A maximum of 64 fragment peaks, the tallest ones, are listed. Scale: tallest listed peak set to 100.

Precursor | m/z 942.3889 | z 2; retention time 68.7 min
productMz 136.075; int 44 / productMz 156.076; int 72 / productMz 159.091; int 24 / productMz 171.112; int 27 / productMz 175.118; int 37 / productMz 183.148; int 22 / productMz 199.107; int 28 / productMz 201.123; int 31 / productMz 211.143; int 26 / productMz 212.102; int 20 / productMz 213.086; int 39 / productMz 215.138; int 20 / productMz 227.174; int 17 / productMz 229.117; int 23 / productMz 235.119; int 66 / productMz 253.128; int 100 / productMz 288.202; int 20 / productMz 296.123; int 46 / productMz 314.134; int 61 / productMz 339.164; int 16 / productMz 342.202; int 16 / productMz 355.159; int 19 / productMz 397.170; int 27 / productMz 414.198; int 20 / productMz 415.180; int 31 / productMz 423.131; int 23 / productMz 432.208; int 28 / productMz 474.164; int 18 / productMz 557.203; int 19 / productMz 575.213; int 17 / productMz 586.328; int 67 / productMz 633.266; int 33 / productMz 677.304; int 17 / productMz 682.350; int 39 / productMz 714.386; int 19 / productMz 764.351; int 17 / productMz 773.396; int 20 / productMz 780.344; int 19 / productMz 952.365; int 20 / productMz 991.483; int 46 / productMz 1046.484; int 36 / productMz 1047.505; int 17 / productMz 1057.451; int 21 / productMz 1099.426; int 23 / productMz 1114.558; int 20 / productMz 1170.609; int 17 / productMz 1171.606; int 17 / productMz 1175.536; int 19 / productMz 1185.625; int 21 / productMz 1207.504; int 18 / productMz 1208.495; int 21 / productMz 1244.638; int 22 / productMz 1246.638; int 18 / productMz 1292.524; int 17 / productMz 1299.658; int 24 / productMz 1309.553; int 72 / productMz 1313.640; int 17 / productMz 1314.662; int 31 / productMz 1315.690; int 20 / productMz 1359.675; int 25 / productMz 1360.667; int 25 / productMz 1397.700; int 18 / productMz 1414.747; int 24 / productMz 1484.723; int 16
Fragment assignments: 156.076 = y1 | 253.128 = y2 | 677.304 = y5 | 952.365 = y7 | 1099.426 = y8 | 1309.553 = y10 | 199.107 = b2 | 314.134 = b3 | 415.180 = b4 | 575.213 = b5 | 235.119 = y2-H2O | 1292.524 = y10-NH3 | 296.123 = b3-H2O | 397.170 = b4-H2O | 557.203 = b5-H2O | 171.112 = a2 | 423.131 = internal FC(cam)D | 474.164 = internal PDTC(cam) | 633.266 = internal PLFC(cam)D | 136.075 = imm(Y)
Top hit: TPDTC(cam)PLFC(cam)DFYNPH - 99%
Modifications: carbamidomethylation on C5 and carbamidomethylation on C9 | Elemental formula: C84H114N20O26S2 | Monoisotopic mass: 1882.7655 Da | Explained intensity: 42% | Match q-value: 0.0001 | Protein's organism: Homo sapiens | Precursor neutral mass: 1882.763 Da | Stretches of unproven order: T1-P2, P6-L7, C9-D10, F11-N13

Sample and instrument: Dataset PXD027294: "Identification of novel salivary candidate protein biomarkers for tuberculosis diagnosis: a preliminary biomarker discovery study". Sample species: Homo sapiens. Saliva from people presenting with symptoms suggestive of tuberculosis was profiled by label-free shotgun proteomics to find candidate diagnostic protein biomarkers. Eleven confirmed TB cases were age-matched with eleven patients with other respiratory diseases, and pooled TB and non-TB samples were also run. Experimental condition: material: saliva. Digestion protease: trypsin. Which instrument and fragmentation? Q Exactive and HCD.